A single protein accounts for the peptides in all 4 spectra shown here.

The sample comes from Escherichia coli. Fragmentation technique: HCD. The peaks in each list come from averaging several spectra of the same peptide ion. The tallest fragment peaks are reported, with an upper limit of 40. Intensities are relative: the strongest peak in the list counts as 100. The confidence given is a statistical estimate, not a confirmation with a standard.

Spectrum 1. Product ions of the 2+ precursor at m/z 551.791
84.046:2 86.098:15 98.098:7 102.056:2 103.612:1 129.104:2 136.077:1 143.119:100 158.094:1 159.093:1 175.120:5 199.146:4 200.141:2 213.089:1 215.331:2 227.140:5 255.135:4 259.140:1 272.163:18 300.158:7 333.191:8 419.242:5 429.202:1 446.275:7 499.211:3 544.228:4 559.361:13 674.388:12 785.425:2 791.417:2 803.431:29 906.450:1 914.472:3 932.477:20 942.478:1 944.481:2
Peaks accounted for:
- 143.119: a1
- 803.431: y7
- 932.477: y8
- 272.163: a2
- 86.098: immonium L/I
- 559.361: y5
- 674.388: y6
- 333.191: y3
- 446.275: y4
- 300.158: b2
- 175.120: y1
- 544.228: b4
- 914.472: y8-H2O
- 785.425: y7-H2O
- 84.046: immonium E-H2O
- 102.056: immonium E
- 429.202: b3
- 158.094: y1-NH3
- 259.140: y2-NH3
ID: (cam)-IEEDLLGTR (99%)

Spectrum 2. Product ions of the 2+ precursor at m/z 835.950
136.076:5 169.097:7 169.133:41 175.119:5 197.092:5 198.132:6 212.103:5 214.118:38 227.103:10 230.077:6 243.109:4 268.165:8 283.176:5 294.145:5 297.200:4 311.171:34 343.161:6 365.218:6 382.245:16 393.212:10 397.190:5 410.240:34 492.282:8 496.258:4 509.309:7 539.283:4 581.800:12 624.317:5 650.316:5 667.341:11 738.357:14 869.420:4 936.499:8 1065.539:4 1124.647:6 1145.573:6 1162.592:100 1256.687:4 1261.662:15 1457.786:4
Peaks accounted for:
- 1162.592: y10
- 214.118: b2
- 410.240: b4
- 311.171: b3
- 382.245: a4
- 1261.662: y11
- 738.357: y6
- 581.800: y10 2+
- 667.341: int PEVVNQ
- 393.212: b4-NH3
- 227.103: int PE
- 492.282: b5-NH3
- 936.499: y8
- 509.309: b5
- 1145.573: y10-NH3
- 283.176: a3
- 624.317: y5
- 397.190: y3
- 197.092: b2-NH3
- 294.145: b3-NH3
- 212.103: int NP
- 1065.539: y9
- 539.283: int PEVVN
- 1457.786: y13
- 243.109: int NQ
- 496.258: y4
ID: VNPVVPEVVNQVCFK (99%)

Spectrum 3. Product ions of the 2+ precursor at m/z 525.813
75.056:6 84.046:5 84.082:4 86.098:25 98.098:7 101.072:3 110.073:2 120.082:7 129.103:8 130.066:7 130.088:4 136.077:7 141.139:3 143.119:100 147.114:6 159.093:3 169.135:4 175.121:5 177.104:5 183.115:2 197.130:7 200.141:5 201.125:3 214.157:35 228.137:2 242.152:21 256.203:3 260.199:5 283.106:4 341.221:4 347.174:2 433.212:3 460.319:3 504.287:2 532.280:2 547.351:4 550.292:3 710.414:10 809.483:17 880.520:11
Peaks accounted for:
- 143.119: a1
- 214.157: a2
- 86.098: immonium L/I
- 242.152: b2
- 809.483: y7
- 880.520: y8
- 710.414: y6
- 129.103: y1-H2O
- 136.077: immonium Y
- 147.114: y1
- 260.199: y2
- 341.221: b3
- 84.082: immonium K-NH3
- 547.351: y5
- 130.088: y1-NH3
- 201.125: int SL
- 460.319: y4
- 183.115: int SL-H2O
- 504.287: b4
ID: (cam)-IAVYSSLIK (99%)

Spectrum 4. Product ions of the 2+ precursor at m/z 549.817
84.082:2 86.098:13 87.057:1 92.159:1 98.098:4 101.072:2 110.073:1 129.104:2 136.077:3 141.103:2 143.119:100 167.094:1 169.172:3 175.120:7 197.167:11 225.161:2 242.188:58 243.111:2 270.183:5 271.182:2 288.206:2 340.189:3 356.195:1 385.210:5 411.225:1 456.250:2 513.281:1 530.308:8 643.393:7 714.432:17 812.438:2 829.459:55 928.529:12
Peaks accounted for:
- 143.119: a1
- 242.188: a2
- 829.459: y7
- 714.432: y6
- 86.098: immonium L/I
- 928.529: y8
- 530.308: y4
- 175.120: y1
- 643.393: y5
- 270.183: b2
- 385.210: b3
- 288.206: y2
- 812.438: y7-NH3
- 456.250: b4
- 243.111: int NQ
- 271.182: y2-NH3
- 101.072: immonium Q
- 87.057: immonium N
- 513.281: y4-NH3
- 356.195: int INQ
ID: (cam)-LVDAINQLR (99%)

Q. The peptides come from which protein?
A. Aspartate ammonia-lyase (aspA, P0AC38).

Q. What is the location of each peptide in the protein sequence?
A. IEEDLLGTR (7-15), IAVYSSLIK (154-162), LVDAINQLR (163-171), VNPVVPEVVNQVCFK (328-342).

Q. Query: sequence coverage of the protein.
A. Sequence coverage: 42/478 residues, 9%.